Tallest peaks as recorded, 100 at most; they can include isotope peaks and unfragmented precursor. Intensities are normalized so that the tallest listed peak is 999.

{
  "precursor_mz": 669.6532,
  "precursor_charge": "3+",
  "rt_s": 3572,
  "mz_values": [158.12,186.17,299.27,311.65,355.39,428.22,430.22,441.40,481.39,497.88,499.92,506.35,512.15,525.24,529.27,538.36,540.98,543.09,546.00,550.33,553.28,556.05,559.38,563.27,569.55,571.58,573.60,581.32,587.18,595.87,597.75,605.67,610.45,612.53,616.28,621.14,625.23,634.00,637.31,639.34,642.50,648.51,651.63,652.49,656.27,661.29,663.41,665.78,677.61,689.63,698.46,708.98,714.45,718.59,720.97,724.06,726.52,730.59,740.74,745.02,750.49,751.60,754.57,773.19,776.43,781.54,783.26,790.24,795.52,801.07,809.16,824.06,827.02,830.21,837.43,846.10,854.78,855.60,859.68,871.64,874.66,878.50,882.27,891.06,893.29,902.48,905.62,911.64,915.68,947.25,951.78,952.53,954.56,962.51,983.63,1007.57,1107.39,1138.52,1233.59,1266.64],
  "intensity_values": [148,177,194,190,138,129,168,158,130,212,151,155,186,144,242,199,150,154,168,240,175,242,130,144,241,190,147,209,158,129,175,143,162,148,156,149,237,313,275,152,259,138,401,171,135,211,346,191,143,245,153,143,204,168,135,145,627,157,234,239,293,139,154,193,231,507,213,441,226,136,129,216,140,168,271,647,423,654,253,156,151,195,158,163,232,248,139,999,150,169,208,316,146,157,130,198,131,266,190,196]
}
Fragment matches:
ion	m/z
y4	506.35
y5 +M	637.31
y6 +L	750.49
y7 +K	878.50
y8 +E	1007.57
y9 +M	1138.52
y10 +Q	1266.64
y10++	634.00
y12++ +GQ	726.52
y13++ +Q	790.24
y14++ +E	854.78
y15++ +L	911.64
y16++ +A	947.25
b2 +NA	186.17
b3 +L	299.27
b4 +E	428.22
y13-H2O++	781.54
y14-H2O++	846.10
a2 or y1-NH3	158.12
Putative peptide: NALEQGQQMEKLMEAMR, 0.99
PTMs: none
Molecular formula: C81H139N25O28S3
Calculated monoisotopic mass: 2005.9384 Da
Explained intensity: 29%
Bond coverage: 12 of 16
Protein match: CAP-Gly domain-containing linker protein 2 isoform X1 (CLIP2, A0A6J0U9D1)
Residues: 997-1013
Precursor neutral mass: 2005.938 Da

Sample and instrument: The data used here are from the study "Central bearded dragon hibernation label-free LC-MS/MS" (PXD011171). The sample under study is from Pogona vitticeps. Protease: trypsin. These spectra were measured on Orbitrap Fusion Lumos. MS2 resolution: low (0.5 m/z tolerance).